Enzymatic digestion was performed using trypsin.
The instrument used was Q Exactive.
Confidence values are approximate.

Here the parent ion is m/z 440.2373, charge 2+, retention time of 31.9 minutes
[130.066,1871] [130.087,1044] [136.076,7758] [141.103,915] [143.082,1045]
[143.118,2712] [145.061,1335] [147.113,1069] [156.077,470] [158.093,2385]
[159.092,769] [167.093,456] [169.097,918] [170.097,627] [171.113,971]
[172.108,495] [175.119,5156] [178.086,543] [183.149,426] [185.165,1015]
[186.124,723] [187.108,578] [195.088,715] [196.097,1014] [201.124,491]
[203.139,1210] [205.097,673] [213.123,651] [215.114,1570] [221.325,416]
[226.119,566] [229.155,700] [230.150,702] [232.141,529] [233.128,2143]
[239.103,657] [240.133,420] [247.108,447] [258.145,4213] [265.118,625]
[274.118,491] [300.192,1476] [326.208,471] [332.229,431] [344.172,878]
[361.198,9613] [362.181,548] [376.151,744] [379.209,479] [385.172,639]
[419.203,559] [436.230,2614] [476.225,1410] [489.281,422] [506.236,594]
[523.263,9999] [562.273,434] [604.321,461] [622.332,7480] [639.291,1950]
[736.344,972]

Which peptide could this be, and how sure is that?
- SGIVSGFGR - almost certain, 99%

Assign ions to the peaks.
143.118 → internal GI-CO
145.061 → b2
158.093 → y1-NH3
169.097 → internal VS-H2O
171.113 → internal GI
175.119 → y1
187.108 → internal VS
205.097 → internal GF
215.114 → y2-NH3
230.150 → a3
232.141 → y2
240.133 → b3-H2O
258.145 → b3
300.192 → internal IVS
361.198 → y3-H2O
362.181 → y3-NH3
379.209 → y3
419.203 → y4-NH3
436.230 → y4
506.236 → y5-NH3
523.263 → y5
604.321 → y6-H2O
622.332 → y6